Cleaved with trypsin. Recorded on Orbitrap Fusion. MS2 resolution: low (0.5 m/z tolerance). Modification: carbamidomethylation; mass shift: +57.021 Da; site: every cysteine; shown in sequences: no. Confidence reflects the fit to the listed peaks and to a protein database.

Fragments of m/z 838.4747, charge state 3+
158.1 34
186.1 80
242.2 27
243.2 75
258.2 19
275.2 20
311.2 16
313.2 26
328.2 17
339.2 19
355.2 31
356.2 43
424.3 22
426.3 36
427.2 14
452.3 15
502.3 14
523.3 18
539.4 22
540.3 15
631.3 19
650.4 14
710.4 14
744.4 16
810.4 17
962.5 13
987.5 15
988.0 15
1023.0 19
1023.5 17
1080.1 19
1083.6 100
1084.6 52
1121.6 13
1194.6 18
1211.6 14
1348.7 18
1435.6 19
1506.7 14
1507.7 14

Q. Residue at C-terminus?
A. Residue: lysine (K).

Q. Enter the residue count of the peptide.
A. It has 23 residues.

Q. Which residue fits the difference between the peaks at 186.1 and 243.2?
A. The gap amounts to 57.1; the matching residue is glycine (G) at residue mass 57.0.

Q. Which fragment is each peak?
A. 275.2 -> y2, 502.3 -> y4, 631.3 -> y5, 744.4 -> y6, 1083.6 -> y9, 1211.6 -> y10, 1348.7 -> y11, 1435.6 -> y12, 1506.7 -> y13, 810.4 -> y14^2, 987.5 -> y17^2, 1023.0 -> y18^2, 1080.1 -> y19^2, 186.1 -> b2, 243.2 -> b3, 356.2 -> b4, 258.2 -> y2-NH3, 1194.6 -> y10-NH3, 339.2 -> b4-NH3, 452.3 -> b5-NH3, 523.3 -> b6-NH3, 158.1 -> a2, 328.2 -> a4, 1084.6 -> y9 iso1, 1507.7 -> y13 iso1

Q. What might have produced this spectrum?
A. NAGLLAIQILASHQPELLEQVQK, very strong, 99%

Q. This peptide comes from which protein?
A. N5-carboxyaminoimidazole ribonucleotide mutase (purE, Q10WB1), residues 121 to 143.

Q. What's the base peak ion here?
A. The peak at m/z 1083.6 is the ion y9, which here means the last 9 residues (PELLEQVQK), charge 1+.

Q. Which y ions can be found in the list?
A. y2, y4, y5, y6, y9, y10, y11, y12, y13, y14, y17, y18 and y19.

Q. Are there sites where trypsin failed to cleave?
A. No.